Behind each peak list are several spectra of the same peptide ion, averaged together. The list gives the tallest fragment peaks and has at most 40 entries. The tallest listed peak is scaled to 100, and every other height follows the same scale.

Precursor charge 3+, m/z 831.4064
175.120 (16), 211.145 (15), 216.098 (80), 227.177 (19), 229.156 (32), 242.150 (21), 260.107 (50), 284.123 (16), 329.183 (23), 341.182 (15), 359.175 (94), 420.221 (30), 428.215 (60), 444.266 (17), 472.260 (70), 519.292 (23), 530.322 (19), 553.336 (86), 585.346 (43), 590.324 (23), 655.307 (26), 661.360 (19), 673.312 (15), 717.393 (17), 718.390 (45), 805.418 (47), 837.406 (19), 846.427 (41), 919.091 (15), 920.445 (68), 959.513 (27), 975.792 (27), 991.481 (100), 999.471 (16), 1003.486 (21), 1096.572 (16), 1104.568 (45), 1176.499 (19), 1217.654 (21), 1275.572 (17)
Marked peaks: 991.481 (y11) | 216.098 (int. SGA) | 920.445 (y10) | 805.418 (y9) | 718.390 (y8) | 1104.568 (y12) | 420.221 (y4) | 655.307 (b8-H2O) | 590.324 (y6) | 519.292 (y5) | 329.183 (int. AAVS) | 1217.654 (y13) | 242.150 (int. AAV) | 661.360 (y7) | 1176.499 (b14) | 1275.572 (b15) | 1096.572 (y24^2) | 175.120 (y1) | 673.312 (b8)
Candidate peptides:
1. N[Deamidated]GGAATTVSMGNGGVLLADSGAAVSGTR: fairly confident
2. NGGAATTVSMGN[Deamidated]GGVLLADSGAAVSGTR: doubtful
The peaks do not settle the modification site.
PTMs: deamidation on N1 | Molecular formula: C100H170N32O40S | Bond coverage: 14 of 27 | Stretches of unproven order: N1-A4, A5-V8, S9-G14, S25-T27

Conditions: The biological material was derived from Escherichia coli. The peptide ions were fragmented by HCD.